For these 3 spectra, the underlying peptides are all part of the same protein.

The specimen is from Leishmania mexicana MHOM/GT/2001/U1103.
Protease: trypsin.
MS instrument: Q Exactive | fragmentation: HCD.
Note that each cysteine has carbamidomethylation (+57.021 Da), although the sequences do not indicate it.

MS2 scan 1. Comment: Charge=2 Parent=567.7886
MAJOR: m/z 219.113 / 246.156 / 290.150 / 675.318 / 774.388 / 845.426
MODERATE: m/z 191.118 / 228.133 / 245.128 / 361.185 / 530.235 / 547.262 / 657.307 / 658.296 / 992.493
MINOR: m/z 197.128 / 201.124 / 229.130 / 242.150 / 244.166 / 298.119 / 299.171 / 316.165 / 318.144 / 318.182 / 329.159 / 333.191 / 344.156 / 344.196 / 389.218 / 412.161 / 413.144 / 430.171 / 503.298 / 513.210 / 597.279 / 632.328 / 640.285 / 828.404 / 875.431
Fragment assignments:
y(2) 246.156
y(4) 547.262
y(5) 675.318
y(7) 845.426
y(8) 992.493
b(3) 290.150
b(4) 361.185
b(7) 774.388
y(2)-NH3 229.130
y(3)-NH3 344.156
y(4)-NH3 530.235
y(5)-H2O 657.307
y(5)-NH3 658.296
y(5)-H2O++ 329.159
y(7)-NH3 828.404
a(4) 333.191
int AF-CO 191.118
int AF 219.113
int VQ 228.133
int AVQ 299.171
int FAV 318.182
int AFAV 389.218
int QWD 430.171
Best match: AAFAVQWDAR
Reliability: very strong, 99%
Other possibilities: none

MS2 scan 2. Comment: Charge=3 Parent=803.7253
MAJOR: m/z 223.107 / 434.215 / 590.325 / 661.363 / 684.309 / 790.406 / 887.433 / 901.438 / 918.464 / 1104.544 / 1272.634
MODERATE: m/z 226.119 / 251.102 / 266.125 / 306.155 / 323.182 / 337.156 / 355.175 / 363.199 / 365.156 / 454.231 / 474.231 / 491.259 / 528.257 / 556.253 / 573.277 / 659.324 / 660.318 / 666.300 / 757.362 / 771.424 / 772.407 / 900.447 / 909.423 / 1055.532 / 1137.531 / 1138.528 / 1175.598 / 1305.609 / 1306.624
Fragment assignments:
y(3) 363.199
y(4) 491.259
y(5) 590.325
y(6) 661.363
y(7) 790.406
y(8) 918.464
y(9) 1104.544
y(11) 1272.634
b(2) 251.102
b(5) 556.253
b(6) 684.309
b(8) 909.423
b(10) 1137.531
b(12) 1305.609
y(4)-NH3 474.231
y(8)-H2O 900.447
y(8)-NH3 901.438
b(6)-H2O 666.300
a(2) 223.107
a(5) 528.257
int QP 226.119
int HQ 266.125
int PAH 306.155
int PAW 355.175
int PAHQ 434.215
int PQLD 454.231
int PAHQPQ 659.324
b(10) M+1 1138.528
Best match: SYPAHQPQLDPAWQEAVQSTR
Reliability: very strong, 99%
Other possibilities: none

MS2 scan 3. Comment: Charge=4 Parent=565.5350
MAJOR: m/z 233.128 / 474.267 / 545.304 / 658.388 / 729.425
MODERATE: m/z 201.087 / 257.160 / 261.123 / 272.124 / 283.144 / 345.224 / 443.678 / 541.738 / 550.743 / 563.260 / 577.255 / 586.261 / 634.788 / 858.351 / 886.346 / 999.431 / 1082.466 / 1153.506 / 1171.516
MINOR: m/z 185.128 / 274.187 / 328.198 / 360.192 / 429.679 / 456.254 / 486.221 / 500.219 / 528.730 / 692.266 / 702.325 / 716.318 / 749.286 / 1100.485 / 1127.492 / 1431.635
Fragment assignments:
y(2) 274.187
y(3) 345.224
y(4) 474.267
y(5) 545.304
y(6) 658.388
y(7) 729.425
b(5) 692.266
b(6) 749.286
b(7) 886.346
b(7)++ 443.678
b(8) 999.431
b(8)++ 500.219
b(9) 1100.485
b(9)++ 550.743
b(10) 1171.516
b(10)++ 586.261
b(11)++ 634.788
b(12) 1431.635
b(12)++ 716.318
y(2)-NH3 257.160
y(3)-NH3 328.198
y(4)-H2O 456.254
b(9)-H2O 1082.466
b(9)-H2O++ 541.738
b(10)-H2O 1153.506
b(10)-H2O++ 577.255
a(2) 283.144
a(7) 858.351
int AI 185.128
int AE 201.087
int PY-CO 233.128
int PY 261.123
int AEA 272.124
int PYV 360.192
Best match: YFDHEGHLTAPYVAIAEAVR
Reliability: very strong, 99%
Other possibilities: none

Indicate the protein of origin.
EF-hand domain-containing protein (LMXM_19_0340, E9ARY6).

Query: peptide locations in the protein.
SYPAHQPQLDPAWQEAVQSTR (132-152), YFDHEGHLTAPYVAIAEAVR (267-286), AAFAVQWDAR (342-351).

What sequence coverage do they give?
51 of the 458 residues, or 11%.